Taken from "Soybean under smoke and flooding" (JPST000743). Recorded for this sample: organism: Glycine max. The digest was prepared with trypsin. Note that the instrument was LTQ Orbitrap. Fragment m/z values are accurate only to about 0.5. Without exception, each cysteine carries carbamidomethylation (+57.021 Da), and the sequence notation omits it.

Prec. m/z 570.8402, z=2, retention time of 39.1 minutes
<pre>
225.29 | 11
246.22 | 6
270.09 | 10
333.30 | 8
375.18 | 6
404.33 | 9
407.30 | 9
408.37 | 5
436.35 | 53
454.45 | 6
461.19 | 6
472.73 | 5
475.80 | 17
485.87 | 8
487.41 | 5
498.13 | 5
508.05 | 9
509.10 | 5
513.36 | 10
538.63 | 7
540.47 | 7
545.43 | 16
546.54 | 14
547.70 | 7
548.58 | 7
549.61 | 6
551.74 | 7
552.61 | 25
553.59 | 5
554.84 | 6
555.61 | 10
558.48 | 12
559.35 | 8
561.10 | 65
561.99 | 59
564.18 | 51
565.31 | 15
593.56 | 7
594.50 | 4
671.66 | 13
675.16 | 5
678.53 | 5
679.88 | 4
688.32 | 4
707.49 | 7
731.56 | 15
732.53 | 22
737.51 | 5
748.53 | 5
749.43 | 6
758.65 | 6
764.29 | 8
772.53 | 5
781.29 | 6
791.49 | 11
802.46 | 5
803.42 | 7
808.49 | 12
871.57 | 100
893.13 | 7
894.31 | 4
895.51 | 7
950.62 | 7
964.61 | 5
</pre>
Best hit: GLVPVLSAASAR
Probability correct: 0.99
Mods: none | Calculated mass: 1139.6663 Da | Mass error: -0.4 ppm | Share of listed intensity explained: 27%
Interpreted peaks:
y2	246.22
b3	270.09
y3	333.30
y4	404.33
y9^2+	436.35
y10^2+	485.87
b8	737.51
b9	808.49
y9	871.57
b10	895.51